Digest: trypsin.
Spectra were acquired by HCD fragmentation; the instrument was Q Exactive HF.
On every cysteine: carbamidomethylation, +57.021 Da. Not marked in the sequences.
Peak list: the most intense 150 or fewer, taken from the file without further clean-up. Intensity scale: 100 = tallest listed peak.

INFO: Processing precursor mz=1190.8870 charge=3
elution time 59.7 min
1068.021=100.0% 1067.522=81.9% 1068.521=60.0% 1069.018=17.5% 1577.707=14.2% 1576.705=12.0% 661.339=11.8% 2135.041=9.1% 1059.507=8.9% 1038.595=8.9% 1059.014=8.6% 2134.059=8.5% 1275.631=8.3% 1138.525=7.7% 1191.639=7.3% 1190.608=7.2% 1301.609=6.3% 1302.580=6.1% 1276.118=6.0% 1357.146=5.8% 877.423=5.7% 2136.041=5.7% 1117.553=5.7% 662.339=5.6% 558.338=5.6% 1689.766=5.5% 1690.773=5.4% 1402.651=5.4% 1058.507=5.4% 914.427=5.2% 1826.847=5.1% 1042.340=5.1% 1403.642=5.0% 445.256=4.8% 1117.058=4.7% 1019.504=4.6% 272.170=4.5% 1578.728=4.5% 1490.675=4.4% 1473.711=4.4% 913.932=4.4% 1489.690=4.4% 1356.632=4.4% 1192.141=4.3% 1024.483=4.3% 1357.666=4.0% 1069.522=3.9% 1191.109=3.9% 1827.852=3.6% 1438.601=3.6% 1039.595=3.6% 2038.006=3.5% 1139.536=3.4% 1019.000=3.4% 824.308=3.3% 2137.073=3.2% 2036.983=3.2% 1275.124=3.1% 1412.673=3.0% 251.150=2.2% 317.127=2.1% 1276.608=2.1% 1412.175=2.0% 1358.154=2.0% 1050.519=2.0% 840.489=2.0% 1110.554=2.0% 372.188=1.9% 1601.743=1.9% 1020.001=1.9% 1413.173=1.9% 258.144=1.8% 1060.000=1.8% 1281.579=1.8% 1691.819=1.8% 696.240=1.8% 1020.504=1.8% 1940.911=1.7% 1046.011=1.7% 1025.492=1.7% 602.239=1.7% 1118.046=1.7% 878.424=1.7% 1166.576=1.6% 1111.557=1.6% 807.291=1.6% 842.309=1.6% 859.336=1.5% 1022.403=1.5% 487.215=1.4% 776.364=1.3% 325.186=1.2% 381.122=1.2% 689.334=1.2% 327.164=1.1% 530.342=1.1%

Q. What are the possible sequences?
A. SGLNDDEQYGCVVPPIHLSSTYNFTDFNQPR
Estimated confidence: 99%

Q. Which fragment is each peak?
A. 272.170 y2, 661.339 y5, 776.364 y6, 877.423 y7, 1024.483 y8, 1138.525 y9, 1301.609 y10, 1402.651 y11, 1489.690 y12, 1576.705 y13, 1689.766 y14, 1826.847 y15, 913.932 y15++, 2036.983 y17, 1019.000 y17++, 2134.059 y18, 1067.522 y18++, 1117.058 y19++, 1166.576 y20++, 1275.124 y22++, 1356.632 y23++, 258.144 b3, 372.188 b4, 487.215 b5, 602.239 b6, 859.336 b8, 1022.403 b9, 1058.507 y18-H2O++, 1059.014 y18-NH3++, 1412.175 y24-NH3++, 842.309 b8-NH3, 1577.707 b28-NH3++, 251.150 IH internal, 317.127 GCV internal, 381.122 YGC internal, 445.256 PPIH internal, 558.338 PPIHL internal, 662.339 y5 isotope, 878.424 y7 isotope, 914.427 y15++ isotope, 1019.504 y17++ isotope, 1020.001 y17++ 2nd isotope, 1020.504 y17++ 3rd isotope, 1025.492 y8 isotope, 1059.507 y18-NH3++ isotope, 1060.000 y18-NH3++ 2nd isotope, 1068.021 y18++ isotope, 1068.521 y18++ 2nd isotope, 1069.018 y18++ 3rd isotope, 1117.553 y19++ isotope, 1118.046 y19++ 2nd isotope, 1139.536 y9 isotope, 1275.631 y22++ isotope, 1403.642 y11 isotope, 1412.673 y24-NH3++ isotope, 1413.173 y24-NH3++ 2nd isotope, 1690.773 y14 isotope, 1827.852 y15 isotope

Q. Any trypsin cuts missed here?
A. Missed cleavages: none.

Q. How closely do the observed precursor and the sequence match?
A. The m/z should be 1190.8792 in theory, so the error is +6.6 ppm.

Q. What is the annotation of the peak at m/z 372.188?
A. m/z 372.188: b4, the first 4 residues (SGLN), charge 1+.

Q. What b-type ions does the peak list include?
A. b3, b4, b5, b6, b8 and b9.